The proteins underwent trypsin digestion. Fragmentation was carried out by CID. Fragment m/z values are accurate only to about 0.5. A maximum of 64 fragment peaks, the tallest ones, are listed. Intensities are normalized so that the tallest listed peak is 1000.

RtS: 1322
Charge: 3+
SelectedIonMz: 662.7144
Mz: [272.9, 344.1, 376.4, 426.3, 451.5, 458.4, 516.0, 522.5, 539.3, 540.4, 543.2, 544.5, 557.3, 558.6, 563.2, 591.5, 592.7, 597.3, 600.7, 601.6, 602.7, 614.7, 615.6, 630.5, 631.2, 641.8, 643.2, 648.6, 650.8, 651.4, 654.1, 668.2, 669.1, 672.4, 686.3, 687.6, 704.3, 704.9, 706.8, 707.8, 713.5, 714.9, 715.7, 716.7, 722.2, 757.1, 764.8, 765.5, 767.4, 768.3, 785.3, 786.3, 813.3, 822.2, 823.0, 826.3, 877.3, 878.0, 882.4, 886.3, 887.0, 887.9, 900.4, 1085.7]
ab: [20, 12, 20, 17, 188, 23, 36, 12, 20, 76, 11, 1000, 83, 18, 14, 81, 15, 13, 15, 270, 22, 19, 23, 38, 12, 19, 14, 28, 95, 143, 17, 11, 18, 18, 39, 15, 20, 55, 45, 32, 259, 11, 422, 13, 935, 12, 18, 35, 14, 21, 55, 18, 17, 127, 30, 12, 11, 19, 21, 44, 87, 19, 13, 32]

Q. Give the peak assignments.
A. 451.5: y4(2+), 458.4: b4, 516.0: y5(2+), 540.4: b5-NH3, 544.5: y3, 557.3: b5, 591.5: y12(3+), 601.6: y7(2+), 650.8: y8(2+), 686.3: b6, 715.7: y9(2+), 722.2: b11(2+), 785.3: b7, 786.3: b7 13C, 822.2: y11(2+), 882.4: b8-NH3, 887.0: y12(2+), 1085.7: b10

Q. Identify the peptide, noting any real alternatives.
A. TLENVEVNGEK(+229.16)PAK(+229.16) [near certain, 99%]

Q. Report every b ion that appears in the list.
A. b4, b5, b6, b7, b10 and b11.